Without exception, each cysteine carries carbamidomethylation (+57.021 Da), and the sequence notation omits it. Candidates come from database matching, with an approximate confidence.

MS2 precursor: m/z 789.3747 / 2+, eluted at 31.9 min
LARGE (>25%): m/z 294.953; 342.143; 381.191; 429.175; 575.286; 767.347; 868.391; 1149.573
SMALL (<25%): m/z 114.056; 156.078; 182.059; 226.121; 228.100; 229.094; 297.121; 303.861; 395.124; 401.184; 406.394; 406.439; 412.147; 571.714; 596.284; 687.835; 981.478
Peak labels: 156.078 [y1]; 381.191 [y3]; 596.284 [y5]; 767.347 [y7]; 868.391 [y8]; 981.478 [y9]; 1149.573 [y11]; 575.286 [y11 2+]; 114.056 [b1]; 228.100 [b2]; 342.143 [b3]; 429.175 [b4]; 412.147 [b4-NH3]; 226.121 [int QP]; 229.094 [int NN]
Ranked matches:
1. (+42.01)-ANNSPALTGNSQPQH (very high, 99%)
Mods: acetylation on the N-terminus
Explained intensity: 82%
Cleavages seen: 10 of 14
Protein: Pre-mRNA-splicing factor 38B (PRPF38B, Q5VTL8)
Organism: Homo sapiens
Neutral mass: 1576.735 Da

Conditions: Taxon: Homo sapiens. The spectra were recorded with HCD fragmentation.